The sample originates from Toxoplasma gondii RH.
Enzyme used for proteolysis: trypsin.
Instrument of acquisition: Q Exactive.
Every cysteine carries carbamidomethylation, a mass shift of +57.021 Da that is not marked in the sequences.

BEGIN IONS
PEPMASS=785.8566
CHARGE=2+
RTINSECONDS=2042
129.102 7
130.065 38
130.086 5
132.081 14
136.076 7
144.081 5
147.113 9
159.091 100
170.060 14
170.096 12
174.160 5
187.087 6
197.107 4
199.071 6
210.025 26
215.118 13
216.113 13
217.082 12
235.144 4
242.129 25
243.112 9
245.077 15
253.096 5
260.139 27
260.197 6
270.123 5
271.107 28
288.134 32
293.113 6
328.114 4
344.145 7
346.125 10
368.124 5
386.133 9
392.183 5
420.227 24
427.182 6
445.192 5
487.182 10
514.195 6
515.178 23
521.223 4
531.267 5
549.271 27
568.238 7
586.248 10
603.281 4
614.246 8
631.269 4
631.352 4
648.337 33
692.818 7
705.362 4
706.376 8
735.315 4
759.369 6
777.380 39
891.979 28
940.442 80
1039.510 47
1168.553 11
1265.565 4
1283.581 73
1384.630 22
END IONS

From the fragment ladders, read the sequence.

A neutral mass of 1569.699 Da follows from the precursor at m/z 785.8566 with charge 2+.

Series: y; read from: C-terminus; start: water plus a proton (19.018):
y1 147.113: +128.095 = K
y2 260.197: +113.084 = L/I
y3 420.227: +160.030 = C(+57.02)
y4 549.271: +129.044 = E
y5 648.337: +99.066 = V
y6 777.380: +129.043 = E
y7 940.442: +163.062 = Y
y8 1039.510: +99.068 = V
y9 1168.553: +129.043 = E
y10 1283.581: +115.028 = a mass that would fit D
y11 1384.630: +101.049 = T
Final y -> MH+: 186.08 = W

b ions read from the N-terminal end; the starting point is a proton (1.007):
b2 288.134: +287.127 = a gap (could be M + R, or T + W, in either order)
b? 631.269: +343.135 = an open gap

That gives WT[115.028]EVYEVECLK; these steps do not settle the rest. Mass does not tell L from I, so L stands for either.

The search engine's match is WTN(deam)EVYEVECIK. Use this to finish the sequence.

N(deam) accounts for the 115.028 gap (calc. 115.027).
Calculated mass 1569.702 Da; observed 1569.699 Da.

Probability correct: 0.99
Annotated peaks:
  129.102 y1-H2O
  130.086 y1-NH3
  136.076 Imm-Y
  147.113 y1
  159.091 Imm-W
  199.071 internal TN(deam)-H2O
  217.082 internal TN(deam)
  245.077 internal N(deam)E
  260.139 a2
  260.197 y2
  270.123 b2-H2O
  288.134 b2
  293.113 internal YE
  328.114 internal TN(deam)E-H2O
  344.145 internal N(deam)EV
  346.125 internal TN(deam)E
  386.133 b3-NH3
  392.183 internal EVY
  420.227 y3
  445.192 internal TN(deam)EV
  514.195 b4-H2O
  515.178 b4-NH3
  521.223 internal EVYE
  549.271 y4
  603.281 a5
  614.246 b5-NH3
  631.269 b5
  648.337 y5
  692.818 y11^2
  759.369 y6-H2O
  777.380 y6
  940.442 y7
  1039.510 y8
  1168.553 y9
  1265.565 y10-H2O
  1283.581 y10
  1384.630 y11